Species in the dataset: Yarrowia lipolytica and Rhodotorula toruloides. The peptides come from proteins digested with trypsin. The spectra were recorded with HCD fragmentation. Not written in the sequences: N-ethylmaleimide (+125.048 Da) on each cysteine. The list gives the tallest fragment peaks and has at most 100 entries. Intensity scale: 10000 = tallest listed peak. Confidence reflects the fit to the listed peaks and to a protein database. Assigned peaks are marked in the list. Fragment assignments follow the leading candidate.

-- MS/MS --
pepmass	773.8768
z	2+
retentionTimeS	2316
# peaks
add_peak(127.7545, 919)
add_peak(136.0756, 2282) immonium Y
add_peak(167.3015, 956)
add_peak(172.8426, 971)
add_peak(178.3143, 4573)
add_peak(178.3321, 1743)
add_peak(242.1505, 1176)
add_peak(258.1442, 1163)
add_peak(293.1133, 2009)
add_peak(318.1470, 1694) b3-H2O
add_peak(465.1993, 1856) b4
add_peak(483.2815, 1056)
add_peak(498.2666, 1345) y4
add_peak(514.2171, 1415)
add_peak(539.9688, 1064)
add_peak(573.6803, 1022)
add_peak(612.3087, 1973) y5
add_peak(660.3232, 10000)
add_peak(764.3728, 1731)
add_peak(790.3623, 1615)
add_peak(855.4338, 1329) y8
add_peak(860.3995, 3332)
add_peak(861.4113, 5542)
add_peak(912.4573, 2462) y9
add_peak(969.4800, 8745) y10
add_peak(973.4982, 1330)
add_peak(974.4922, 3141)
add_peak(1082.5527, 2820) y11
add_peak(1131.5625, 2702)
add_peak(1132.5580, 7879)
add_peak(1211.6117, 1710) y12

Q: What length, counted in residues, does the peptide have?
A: Number of residues: 15.

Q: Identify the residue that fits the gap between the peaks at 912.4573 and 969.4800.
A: The residue mass of glycine (G) is 57.0215, which matches the gap of 57.0227.

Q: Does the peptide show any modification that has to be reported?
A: Modifications to report: none.

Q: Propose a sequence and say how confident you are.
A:
#1 ATYELGGTAANPEPR [0.99]

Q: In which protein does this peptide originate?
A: Zinc finger, RING-type protein (Rt10032_c12g4792, A0A511KLF4, Rhodotorula toruloides), residues 145 to 159 (shared; other genes: 2).

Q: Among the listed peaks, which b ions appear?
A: b4.